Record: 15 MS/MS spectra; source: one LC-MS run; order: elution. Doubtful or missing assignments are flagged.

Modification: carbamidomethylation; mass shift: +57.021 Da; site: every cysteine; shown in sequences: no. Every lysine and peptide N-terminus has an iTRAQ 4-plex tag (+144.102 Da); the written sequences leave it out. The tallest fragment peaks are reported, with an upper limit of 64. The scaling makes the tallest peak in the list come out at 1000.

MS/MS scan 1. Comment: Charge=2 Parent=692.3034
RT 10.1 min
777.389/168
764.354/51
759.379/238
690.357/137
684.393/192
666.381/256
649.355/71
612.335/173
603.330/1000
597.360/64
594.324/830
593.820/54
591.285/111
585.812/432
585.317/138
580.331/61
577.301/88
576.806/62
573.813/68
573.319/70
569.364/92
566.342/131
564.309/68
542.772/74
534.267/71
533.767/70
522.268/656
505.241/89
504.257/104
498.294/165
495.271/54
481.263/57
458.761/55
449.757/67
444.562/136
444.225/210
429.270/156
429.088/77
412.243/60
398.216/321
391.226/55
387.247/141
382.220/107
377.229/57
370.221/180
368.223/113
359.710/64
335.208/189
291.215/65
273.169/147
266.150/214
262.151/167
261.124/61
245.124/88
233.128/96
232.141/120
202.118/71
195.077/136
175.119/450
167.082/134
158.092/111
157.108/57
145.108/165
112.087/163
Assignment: QRS(+79.97)VS(+79.97)PYSR
Est. probability: 99%
Other candidates: none found
Calculated monoisotopic mass: 1382.5867 Da; Protein's organism: Homo sapiens
Explained peaks: immonium R-NH3 (112.087), whole tag (145.108), y1-H2O (157.108), y1-NH3 (158.092), y1 (175.119), y2-NH3 (245.124), y2 (262.151), b1 (273.169), b2-NH3 (412.243), b2 (429.270), b3-H3PO4 (498.294), y4-H2O (504.257), y4-NH3 (505.241), y4 (522.268), y5-H3PO4 (591.285), b4-H3PO4 (597.360), y6-H3PO4 (690.357), b5-H3PO4 (764.354)

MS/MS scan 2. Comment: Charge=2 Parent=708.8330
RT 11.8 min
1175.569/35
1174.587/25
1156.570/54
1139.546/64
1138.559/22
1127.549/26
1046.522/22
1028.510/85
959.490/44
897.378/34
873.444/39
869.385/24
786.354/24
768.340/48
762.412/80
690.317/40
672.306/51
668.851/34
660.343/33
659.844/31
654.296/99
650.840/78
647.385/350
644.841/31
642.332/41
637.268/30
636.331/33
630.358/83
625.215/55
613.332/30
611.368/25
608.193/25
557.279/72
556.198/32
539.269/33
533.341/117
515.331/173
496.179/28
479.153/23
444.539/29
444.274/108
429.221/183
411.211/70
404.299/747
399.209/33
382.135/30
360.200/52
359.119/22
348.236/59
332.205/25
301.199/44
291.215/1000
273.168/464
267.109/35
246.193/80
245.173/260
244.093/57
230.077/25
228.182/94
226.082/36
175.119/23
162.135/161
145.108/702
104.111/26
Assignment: QSS(+79.97)QDNELK
Est. probability: 99%
Other candidates: none found
Calculated monoisotopic mass: 1415.6537 Da; Protein's organism: Homo sapiens
Explained peaks: whole tag (145.108), DN internal (230.077), QD internal (244.093), a1 (245.173), b1 (273.168), y1 (291.215), a2 (332.205), DNE internal (359.119), b2 (360.200), y2 (404.299), b3-H3PO4 (429.221), y3-H2O (515.331), y3 (533.341), b4-H3PO4 (557.279), y4-NH3 (630.358), y4 (647.385), precursor-H3PO4^2+ (659.844), precursor-H3PO4^2+ isotope (660.343), b5-H3PO4 (672.306), y5 (762.412), b6-H3PO4 (786.354), y6-NH3 (873.444), y7-H3PO4 (959.490), y8-H3PO4 (1046.522)

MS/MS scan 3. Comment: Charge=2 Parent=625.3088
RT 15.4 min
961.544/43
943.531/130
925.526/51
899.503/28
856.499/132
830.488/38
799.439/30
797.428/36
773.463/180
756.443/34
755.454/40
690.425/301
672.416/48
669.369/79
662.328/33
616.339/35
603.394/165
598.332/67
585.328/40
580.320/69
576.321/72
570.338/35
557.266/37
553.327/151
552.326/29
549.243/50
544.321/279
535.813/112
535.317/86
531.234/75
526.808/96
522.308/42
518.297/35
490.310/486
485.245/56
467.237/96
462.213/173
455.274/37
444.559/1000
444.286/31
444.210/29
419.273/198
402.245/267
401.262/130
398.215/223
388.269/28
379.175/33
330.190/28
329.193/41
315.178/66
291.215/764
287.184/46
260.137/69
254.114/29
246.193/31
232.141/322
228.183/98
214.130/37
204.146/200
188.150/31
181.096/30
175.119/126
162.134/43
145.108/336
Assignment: SM(+15.99)T(+79.97)SLAQK
Est. probability: 85%
Other candidates: SM(+15.99)TS(+79.97)LAQK, probability 10%
Calculated monoisotopic mass: 1248.6029 Da; Protein's organism: Homo sapiens
Explained peaks (top candidate): whole tag (145.108), a1 (204.146), b1 (232.141), y1 (291.215), b2-CH4SO (315.178), b2 (379.175), y2-H2O (401.262), y2-NH3 (402.245), y2 (419.273), b3-H3PO4 (462.213), y3 (490.310), b4-H3PO4 (549.243), precursor-H3PO4^2+ (576.321), y4 (603.394), b5-H3PO4 (662.328), y5-H2O (672.416), y5 (690.425), y6-H3PO4 (773.463)

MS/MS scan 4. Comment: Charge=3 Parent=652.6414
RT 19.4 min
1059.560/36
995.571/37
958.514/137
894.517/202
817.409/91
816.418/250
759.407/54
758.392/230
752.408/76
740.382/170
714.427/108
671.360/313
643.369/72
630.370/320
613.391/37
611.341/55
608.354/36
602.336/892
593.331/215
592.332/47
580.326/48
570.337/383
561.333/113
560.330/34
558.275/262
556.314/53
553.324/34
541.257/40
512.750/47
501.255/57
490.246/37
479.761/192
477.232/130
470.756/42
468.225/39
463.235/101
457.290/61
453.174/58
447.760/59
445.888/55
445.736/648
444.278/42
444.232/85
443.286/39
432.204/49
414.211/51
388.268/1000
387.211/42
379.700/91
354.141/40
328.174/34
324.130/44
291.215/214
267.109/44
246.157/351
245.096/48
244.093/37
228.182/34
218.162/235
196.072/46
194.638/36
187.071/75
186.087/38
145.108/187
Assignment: NQGGGLSS(+79.97)SGAGEGQGPK
Est. probability: 50%
Other candidates: NQGGGLSSS(+79.97)GAGEGQGPK, probability 45%
Protein's organism: Homo sapiens
Explained peaks (top candidate): whole tag (145.108), GAG internal (186.087), y2^2+ (194.638), GEG internal (244.093), y1 (291.215), b2 (387.211), y2 (388.268), b3 (444.232), b4 (501.255), b5 (558.275), y5 (630.370), a6 (643.369), b6 (671.360), b7-H2O (740.382), b7 (758.392), y6 (759.407)

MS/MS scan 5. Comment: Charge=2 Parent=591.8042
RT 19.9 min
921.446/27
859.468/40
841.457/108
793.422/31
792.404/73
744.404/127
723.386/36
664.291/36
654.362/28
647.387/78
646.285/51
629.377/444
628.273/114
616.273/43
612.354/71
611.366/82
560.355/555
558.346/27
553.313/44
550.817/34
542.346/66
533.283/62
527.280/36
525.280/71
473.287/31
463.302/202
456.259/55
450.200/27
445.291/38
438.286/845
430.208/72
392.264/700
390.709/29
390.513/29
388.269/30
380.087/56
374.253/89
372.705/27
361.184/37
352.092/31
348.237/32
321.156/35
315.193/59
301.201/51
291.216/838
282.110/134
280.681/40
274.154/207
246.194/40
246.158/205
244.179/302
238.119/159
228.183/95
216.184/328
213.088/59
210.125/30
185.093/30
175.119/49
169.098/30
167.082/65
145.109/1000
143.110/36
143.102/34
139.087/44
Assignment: VPDS(+79.97)PATK
Est. probability: 99%
Other candidates: none found
Calculated monoisotopic mass: 1181.5937 Da; Protein's organism: Homo sapiens
Explained peaks: whole tag (145.109), PA internal (169.098), PD-CO internal (185.093), PD internal (213.088), a1 (216.184), b1 (244.179), y4^2+ (280.681), y1 (291.216), y5-H3PO4^2+ (315.193), y6-H3PO4^2+ (372.705), y2-H2O (374.253), PDS(+79.97) internal (380.087), y2 (392.264), y3-H2O (445.291), b3 (456.259), y3 (463.302), b4-H3PO4 (525.280), y4-H2O (542.346), y4 (560.355), y5-H3PO4 (629.377), y6-H3PO4 (744.404), y7-H3PO4 (841.457)

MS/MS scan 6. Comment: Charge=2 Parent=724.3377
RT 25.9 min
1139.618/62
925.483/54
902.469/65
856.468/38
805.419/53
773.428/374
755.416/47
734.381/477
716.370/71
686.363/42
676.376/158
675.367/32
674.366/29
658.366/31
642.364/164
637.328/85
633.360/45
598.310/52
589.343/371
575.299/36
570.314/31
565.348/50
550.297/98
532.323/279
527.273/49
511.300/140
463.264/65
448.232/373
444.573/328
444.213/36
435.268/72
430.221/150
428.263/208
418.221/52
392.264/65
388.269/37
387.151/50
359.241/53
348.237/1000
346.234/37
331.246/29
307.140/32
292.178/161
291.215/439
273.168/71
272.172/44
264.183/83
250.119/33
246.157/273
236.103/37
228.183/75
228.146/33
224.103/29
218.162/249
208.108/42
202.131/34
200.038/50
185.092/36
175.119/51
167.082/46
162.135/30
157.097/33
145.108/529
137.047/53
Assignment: FSS(+79.97)PAPSSDGK
Est. probability: 90%
Other candidates: FS(+79.97)SPAPSSDGK, probability 10%
Calculated monoisotopic mass: 1446.6636 Da; Protein's organism: Homo sapiens
Explained peaks (top candidate): whole tag (145.108), a1 (264.183), y1 (291.215), b1 (292.178), y2 (348.237), PSSD internal (387.151), b3-H3PO4 (448.232), y3 (463.264), y4 (550.297), y5 (637.328), y6-H2O (716.370), y6 (734.381), y7 (805.419), y8 (902.469)

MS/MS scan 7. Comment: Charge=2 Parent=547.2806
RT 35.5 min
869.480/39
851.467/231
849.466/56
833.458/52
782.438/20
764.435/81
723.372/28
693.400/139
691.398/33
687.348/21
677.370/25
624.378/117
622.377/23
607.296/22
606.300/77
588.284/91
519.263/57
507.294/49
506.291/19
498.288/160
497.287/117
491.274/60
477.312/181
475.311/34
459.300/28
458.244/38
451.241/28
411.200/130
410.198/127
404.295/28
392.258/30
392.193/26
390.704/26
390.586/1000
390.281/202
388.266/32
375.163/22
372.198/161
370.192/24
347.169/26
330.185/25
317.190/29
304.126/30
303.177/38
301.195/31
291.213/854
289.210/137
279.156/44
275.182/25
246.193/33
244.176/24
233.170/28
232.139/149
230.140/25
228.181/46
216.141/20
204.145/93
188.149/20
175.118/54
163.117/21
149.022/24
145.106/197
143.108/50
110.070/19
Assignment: SAS(+79.97)FSVK
Est. probability: 99%
Other candidates: none found
Calculated monoisotopic mass: 1092.5460 Da; Protein's organism: Homo sapiens
Explained peaks: a1 (204.145), b1 (232.139), a2 (275.182), y1 (291.213), b2 (303.177), b3-H3PO4 (372.198), y2 (390.281), y3-H2O (459.300), y3 (477.312), precursor-H3PO4^2+ (498.288), b4-H3PO4 (519.263), b5-H3PO4 (606.300), y4 (624.378), y5-H3PO4 (693.400), y6-H3PO4 (764.435)

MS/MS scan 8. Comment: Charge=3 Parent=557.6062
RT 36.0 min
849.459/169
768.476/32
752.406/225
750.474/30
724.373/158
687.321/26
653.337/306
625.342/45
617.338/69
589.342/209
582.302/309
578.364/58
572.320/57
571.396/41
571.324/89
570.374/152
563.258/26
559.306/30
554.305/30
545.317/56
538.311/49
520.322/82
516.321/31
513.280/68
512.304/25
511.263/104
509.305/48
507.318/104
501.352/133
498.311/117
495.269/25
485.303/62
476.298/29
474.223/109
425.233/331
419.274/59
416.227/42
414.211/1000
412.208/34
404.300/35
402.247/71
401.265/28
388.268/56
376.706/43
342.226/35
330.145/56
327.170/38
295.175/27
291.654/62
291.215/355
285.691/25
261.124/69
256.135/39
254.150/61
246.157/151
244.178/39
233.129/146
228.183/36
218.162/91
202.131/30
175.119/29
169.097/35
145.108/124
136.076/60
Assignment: GPDPAAAPYS(+79.97)TQK
Est. probability: 98%
Other candidates: none found
Calculated monoisotopic mass: 1669.7956 Da; Protein's organism: Homo sapiens
Explained peaks: immonium Y (136.076), whole tag (145.108), PA internal (169.097), b1 (202.131), PY-CO internal (233.129), PY internal (261.124), y1 (291.215), y4-H3PO4^2+ (295.175), y5-H3PO4^2+ (376.706), y2-H2O (401.265), y2-NH3 (402.247), b3 (414.211), y2 (419.274), y6-H3PO4^2+ (425.233), y6^2+ (474.223), b4 (511.263), y3 (520.322), a5 (554.305), b5 (582.302), y4-H3PO4 (589.342), a6 (625.342), b6 (653.337), y4 (687.321), b7 (724.373), y5-H3PO4 (752.406), y6-H3PO4 (849.459)

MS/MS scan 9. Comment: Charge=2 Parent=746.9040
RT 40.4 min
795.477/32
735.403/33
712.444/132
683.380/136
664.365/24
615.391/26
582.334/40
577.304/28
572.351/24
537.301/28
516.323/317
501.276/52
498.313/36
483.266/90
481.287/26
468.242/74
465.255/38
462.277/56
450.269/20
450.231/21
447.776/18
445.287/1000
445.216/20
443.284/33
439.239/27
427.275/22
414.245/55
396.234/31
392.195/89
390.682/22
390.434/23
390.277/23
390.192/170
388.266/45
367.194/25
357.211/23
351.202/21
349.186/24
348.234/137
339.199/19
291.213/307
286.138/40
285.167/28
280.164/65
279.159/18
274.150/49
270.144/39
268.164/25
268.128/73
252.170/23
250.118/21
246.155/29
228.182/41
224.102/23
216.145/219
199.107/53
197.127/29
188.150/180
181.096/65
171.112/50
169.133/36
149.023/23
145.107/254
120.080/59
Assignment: APTSVT(+79.97)PVAPGK
Est. probability: 98%
Other candidates: none found
Calculated monoisotopic mass: 1491.7942 Da; Protein's organism: Homo sapiens
Explained peaks: whole tag (145.107), PV-CO internal (169.133), VA internal (171.112), PT-H2O internal (181.096), a1 (188.150), PV internal (197.127), PT internal (199.107), b1 (216.145), PTS-H2O internal (268.128), PVA internal (268.164), PTS internal (286.138), y1 (291.213), y2 (348.234), b3-H2O (396.234), b3 (414.245), y3-H2O (427.275), y3 (445.287), y8-H3PO4^2+ (447.776), b4-H2O (483.266), y4-H2O (498.313), b4 (501.276), y4 (516.323), b5-H2O (582.334), y5 (615.391), b6-H3PO4 (683.380), y6 (712.444), y7-H3PO4 (795.477)

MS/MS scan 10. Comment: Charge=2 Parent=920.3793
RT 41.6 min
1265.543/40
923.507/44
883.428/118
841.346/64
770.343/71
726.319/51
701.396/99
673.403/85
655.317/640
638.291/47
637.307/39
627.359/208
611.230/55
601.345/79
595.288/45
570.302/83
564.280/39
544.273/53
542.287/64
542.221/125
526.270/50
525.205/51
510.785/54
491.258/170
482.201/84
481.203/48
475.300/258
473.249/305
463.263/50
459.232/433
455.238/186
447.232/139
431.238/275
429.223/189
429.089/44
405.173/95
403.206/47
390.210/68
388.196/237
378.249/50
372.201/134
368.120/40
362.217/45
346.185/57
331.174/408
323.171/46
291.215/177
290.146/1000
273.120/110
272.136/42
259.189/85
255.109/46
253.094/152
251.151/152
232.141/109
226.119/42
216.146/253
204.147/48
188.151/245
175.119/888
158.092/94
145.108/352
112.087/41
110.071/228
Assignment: ADGATS(+79.97)DDLDLHDDR
Est. probability: 65%
Other candidates: ADGAT(+79.97)SDDLDLHDDR, probability 30%
Protein's organism: Homo sapiens
Explained peaks (top candidate): immonium H (110.071), immonium R-NH3 (112.087), whole tag (145.108), y1-NH3 (158.092), y1 (175.119), a1 (188.151), b1 (216.146), LH internal (251.151), HD internal (253.094), y2-H2O (272.136), y2-NH3 (273.120), y2 (290.146), b2 (331.174), HDD internal (368.120), b3 (388.196), y3 (405.173), a4 (431.238), b4 (459.232), DLHD internal (481.203), y4-NH3 (525.205), y5-H2O (637.307), y5-NH3 (638.291), y5 (655.317), y6 (770.343), y7 (883.428)

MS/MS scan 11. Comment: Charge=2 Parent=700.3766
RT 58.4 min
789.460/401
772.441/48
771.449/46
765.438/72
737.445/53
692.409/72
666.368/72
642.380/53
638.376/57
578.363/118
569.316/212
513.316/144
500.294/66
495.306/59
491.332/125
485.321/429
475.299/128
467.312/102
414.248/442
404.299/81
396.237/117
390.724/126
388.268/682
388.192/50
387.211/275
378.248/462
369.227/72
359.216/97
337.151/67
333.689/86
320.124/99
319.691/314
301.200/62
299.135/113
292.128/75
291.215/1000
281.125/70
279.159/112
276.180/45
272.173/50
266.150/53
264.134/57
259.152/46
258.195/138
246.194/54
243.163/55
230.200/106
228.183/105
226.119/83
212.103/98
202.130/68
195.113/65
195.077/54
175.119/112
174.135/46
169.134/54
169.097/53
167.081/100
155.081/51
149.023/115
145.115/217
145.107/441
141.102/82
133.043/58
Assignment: ISS(+79.97)VPNSLSK
Est. probability: 75%
Other candidates: IS(+79.97)SVPNSLSK, probability 25%
Protein's organism: Homo sapiens
Explained peaks (top candidate): a1 (230.200), b1 (258.195), PNS-H2O internal (281.125), y1 (291.215), PNS internal (299.135), y2 (378.248), b3-H3PO4 (414.248), y3 (491.332), b4-H3PO4 (513.316), y4 (578.363), y5 (692.409), y6-H2O (771.449), y6-NH3 (772.441), y6 (789.460)

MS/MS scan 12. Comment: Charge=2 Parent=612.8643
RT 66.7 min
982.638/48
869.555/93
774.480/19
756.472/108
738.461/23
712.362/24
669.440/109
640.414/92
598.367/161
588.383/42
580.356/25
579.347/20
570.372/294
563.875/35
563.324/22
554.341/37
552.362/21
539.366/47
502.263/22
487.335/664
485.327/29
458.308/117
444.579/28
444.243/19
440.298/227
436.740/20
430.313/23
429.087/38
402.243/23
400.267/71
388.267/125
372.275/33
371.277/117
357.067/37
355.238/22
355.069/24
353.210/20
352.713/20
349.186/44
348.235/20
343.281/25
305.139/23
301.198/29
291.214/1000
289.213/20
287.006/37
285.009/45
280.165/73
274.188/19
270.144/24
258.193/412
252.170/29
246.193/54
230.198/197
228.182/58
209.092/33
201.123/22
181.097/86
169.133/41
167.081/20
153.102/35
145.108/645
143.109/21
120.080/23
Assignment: IISVT(+79.97)PVK
Est. probability: 85%
Other candidates: IIS(+79.97)VTPVK, probability 10%
Calculated monoisotopic mass: 1223.7134 Da; Protein's organism: Homo sapiens
Explained peaks (top candidate): whole tag (145.108), IS internal (201.123), a1 (230.198), b1 (258.193), y1-NH3 (274.188), y1 (291.214), a2 (343.281), b2 (371.277), a3 (430.313), b3-H2O (440.298), b3 (458.308), y3 (487.335), b4-H2O (539.366), precursor-H3PO4^2+ (563.875), y4-H3PO4 (570.372), b5-H3PO4 (640.414), y5-H3PO4 (669.440), y6-H3PO4 (756.472), y7-H3PO4 (869.555)

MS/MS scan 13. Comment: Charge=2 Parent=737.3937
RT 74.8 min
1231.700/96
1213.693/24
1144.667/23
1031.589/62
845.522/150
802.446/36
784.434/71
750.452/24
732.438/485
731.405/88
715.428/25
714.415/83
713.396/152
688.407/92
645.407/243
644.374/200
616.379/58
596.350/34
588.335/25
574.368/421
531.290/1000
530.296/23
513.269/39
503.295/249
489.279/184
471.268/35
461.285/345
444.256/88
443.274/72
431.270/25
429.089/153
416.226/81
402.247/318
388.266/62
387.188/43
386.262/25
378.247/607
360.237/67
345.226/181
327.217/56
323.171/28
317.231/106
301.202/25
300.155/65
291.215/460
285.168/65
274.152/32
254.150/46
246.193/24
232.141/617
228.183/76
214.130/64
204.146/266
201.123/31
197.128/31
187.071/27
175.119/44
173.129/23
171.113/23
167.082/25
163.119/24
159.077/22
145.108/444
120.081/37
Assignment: SLGEISALT(+79.97)SK
Est. probability: 98%
Other candidates: none found
Calculated monoisotopic mass: 1472.7731 Da; Protein's organism: Homo sapiens
Explained peaks: whole tag (145.108), SA internal (159.077), LG internal (171.113), IS-CO internal (173.129), GE internal (187.071), IS internal (201.123), a1 (204.146), b1 (232.141), y1 (291.215), LGE internal (300.155), a2 (317.231), b2-H2O (327.217), b2 (345.226), y2-H2O (360.237), y2 (378.247), GEIS internal (387.188), b3 (402.247), y3-H3PO4 (461.285), a4 (503.295), b4 (531.290), y4-H3PO4 (574.368), a5 (616.379), b5 (644.374), y5-H3PO4 (645.407), precursor-H3PO4^2+ (688.407), b6-H2O (713.396), b6 (731.405), y6-H3PO4 (732.438), b7-H2O (784.434), b7 (802.446), y7-H3PO4 (845.522), y9-H3PO4 (1031.589), y10-H3PO4 (1144.667)

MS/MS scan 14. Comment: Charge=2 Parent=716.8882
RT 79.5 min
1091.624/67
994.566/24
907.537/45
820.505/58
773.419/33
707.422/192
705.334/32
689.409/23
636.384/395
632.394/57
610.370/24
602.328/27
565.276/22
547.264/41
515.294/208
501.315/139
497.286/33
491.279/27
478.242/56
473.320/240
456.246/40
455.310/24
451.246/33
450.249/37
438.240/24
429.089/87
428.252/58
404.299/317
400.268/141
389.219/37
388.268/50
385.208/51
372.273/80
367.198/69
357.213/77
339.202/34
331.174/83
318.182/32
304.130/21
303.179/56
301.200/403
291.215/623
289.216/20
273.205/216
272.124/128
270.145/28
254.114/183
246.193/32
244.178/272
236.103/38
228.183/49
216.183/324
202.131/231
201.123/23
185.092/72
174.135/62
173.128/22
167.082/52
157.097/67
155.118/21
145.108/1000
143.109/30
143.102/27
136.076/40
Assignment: VPSSLAYS(+79.97)LK
Est. probability: 98%
Other candidates: none found
Calculated monoisotopic mass: 1431.7618 Da; Protein's organism: Homo sapiens
Explained peaks: immonium Y (136.076), whole tag (145.108), PS-CO internal (157.097), PS-H2O internal (167.082), SL-CO internal (173.128), PS internal (185.092), SL internal (201.123), a1 (216.183), b1 (244.178), PSS-H2O internal (254.114), PSS internal (272.124), y1-H2O (273.205), y1 (291.215), PSSL internal (385.208), a3 (400.268), y2 (404.299), PSSLA internal (456.246), y3-H3PO4 (473.320), b4-H2O (497.286), b4 (515.294), b5-H2O (610.370), y4-H3PO4 (636.384), y5-H3PO4 (707.422), y6-H3PO4 (820.505), y7-H3PO4 (907.537), y8-H3PO4 (994.566), y9-H3PO4 (1091.624)

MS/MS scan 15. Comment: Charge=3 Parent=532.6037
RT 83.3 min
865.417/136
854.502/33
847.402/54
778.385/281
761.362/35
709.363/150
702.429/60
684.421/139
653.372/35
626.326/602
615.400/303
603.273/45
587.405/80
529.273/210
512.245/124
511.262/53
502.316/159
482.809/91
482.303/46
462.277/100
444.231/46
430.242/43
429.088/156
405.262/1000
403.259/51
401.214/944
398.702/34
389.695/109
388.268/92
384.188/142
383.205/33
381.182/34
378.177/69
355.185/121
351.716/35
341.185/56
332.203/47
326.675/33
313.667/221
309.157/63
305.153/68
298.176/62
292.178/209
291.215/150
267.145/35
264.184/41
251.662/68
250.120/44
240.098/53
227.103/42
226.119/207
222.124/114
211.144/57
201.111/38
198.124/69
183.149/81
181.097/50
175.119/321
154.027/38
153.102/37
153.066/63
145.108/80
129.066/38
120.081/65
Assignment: FLPISST(+79.97)PQPER
Est. probability: 98%
Other candidates: none found
Calculated monoisotopic mass: 1594.7878 Da; Protein's organism: Homo sapiens
Explained peaks: immonium F (120.081), whole tag (145.108), y1 (175.119), LP-CO internal (183.149), PQ-CO internal (198.124), y3^2+ (201.111), LP internal (211.144), PQ internal (226.119), PE internal (227.103), a1 (264.184), b1 (292.178), PIS internal (298.176), y5-NH3^2+ (305.153), y5^2+ (313.667), y6-H3PO4^2+ (355.185), y3-H2O (383.205), y3-NH3 (384.188), y7-H3PO4^2+ (398.702), y3 (401.214), b2 (405.262), b3 (502.316), y4-H2O (511.262), y4-NH3 (512.245), y4 (529.273), a4 (587.405), b4 (615.400), y5 (626.326), b5-H2O (684.421), b5 (702.429), y6-H3PO4 (709.363)

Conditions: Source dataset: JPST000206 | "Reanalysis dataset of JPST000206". Sampled organism(s): Homo sapiens. enzyme=trypsin. Instrument for these spectra: LTQ Orbitrap Velos.